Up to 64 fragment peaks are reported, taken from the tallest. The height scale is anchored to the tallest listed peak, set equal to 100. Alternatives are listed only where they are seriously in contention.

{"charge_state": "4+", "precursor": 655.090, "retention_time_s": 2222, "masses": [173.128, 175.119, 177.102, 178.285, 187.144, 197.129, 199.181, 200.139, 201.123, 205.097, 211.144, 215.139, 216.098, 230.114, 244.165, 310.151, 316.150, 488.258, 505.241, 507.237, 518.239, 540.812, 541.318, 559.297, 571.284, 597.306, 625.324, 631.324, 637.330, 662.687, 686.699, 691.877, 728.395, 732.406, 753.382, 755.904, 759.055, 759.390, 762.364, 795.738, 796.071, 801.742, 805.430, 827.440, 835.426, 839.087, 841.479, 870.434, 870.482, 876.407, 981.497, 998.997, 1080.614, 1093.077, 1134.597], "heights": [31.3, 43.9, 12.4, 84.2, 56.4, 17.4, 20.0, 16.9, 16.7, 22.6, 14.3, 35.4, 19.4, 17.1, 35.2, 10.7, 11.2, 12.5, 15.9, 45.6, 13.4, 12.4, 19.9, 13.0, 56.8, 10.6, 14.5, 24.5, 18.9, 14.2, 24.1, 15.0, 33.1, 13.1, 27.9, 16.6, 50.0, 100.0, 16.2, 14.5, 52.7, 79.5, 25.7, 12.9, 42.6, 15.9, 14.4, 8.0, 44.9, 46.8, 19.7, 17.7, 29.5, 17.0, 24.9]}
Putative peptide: LTQSMAIIRYIADKHNMLGGC(cam)PK, probability 99%
Mods: carbamidomethylation on C21
Calculated mass: 2616.3339 Da
Intensity explained: 42%
Bonds covered: 11 of 22
From protein: Glutathione S-transferase class-mu 26 kDa isozyme (P08515)
Taxon: Schistosoma japonicum
Precursor neutral mass: 2616.331 Da
Order not shown by the fragments: S4-A6, I7-D13, G19-C21, P22-K23
Marked peaks:
y2	244.165
y5	518.239
y6	631.324
y7	762.364
y8	876.407
y9^2	507.237
y10^2	571.284
y17^3	662.687
y20^3	759.055
y21^3	801.742
y22^3	835.426
b2	215.139
b2-H2O	197.129
a2	187.144
y20^3 M+1	759.390

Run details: The sample derives from Escherichia coli. The sample: run type: fraction series; strain: K12; material: affinity pull-down eluate from cell lysate; genotype: SPA-tagged nusG; treatment: anti-FLAG pull-down, bait NusG; extract: sulfo-SDA crosslinked tryptic peptides, peptide size exclusion fraction; fraction: SEC fraction 07. The proteins underwent trypsin digestion. Acquisition was done on Orbitrap Fusion Lumos.